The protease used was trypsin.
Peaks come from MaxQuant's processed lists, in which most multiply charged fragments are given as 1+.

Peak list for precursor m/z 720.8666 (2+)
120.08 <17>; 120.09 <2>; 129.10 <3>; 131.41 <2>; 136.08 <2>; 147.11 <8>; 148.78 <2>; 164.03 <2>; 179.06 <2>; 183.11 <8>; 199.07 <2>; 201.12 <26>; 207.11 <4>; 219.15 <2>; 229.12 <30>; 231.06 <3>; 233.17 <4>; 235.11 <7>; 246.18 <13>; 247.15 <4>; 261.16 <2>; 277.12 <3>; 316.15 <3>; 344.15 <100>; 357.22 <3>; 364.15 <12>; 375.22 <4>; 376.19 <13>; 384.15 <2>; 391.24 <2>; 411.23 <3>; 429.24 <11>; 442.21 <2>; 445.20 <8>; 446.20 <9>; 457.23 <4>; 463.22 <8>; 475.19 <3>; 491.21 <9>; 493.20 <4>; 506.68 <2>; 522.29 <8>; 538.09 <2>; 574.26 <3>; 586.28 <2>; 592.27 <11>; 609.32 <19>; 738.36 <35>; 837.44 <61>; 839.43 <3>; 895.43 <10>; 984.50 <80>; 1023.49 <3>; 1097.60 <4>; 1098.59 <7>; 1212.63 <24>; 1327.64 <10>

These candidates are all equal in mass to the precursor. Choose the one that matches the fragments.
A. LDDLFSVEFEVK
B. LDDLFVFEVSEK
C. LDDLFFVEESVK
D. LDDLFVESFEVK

Candidate D: LDDLFVESFEVK. Matches (b and y ions) = 12 for A, 10 for B, 10 for C and 14 for D.

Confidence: firm, 99%
Assigned peaks:
ion	m/z
b3	344.15
y8	984.50
y7	837.44
y6	738.36
b2	229.12
a2	201.12
y10	1212.63
y5	609.32
imm. F	120.08
internal-DLF	376.19
y2	246.18
internal-ESF	364.15
a4	429.24
y11	1327.64
internal-DDLF	491.21
internal-FVES	463.22
y4	522.29
y1	147.11
internal-SF	235.11
internal-SF-CO	207.11
b4	457.23
internal-ESFE	493.20
internal-FV	247.15
internal-LF-CO	233.17
y3	375.22
y9	1097.60
a3	316.15
internal-DD	231.06
internal-FE	277.12
y1-H2O	129.10
y3-H2O	357.22
internal-LF	261.16
b5-H2O	586.28
internal-FV-CO	219.15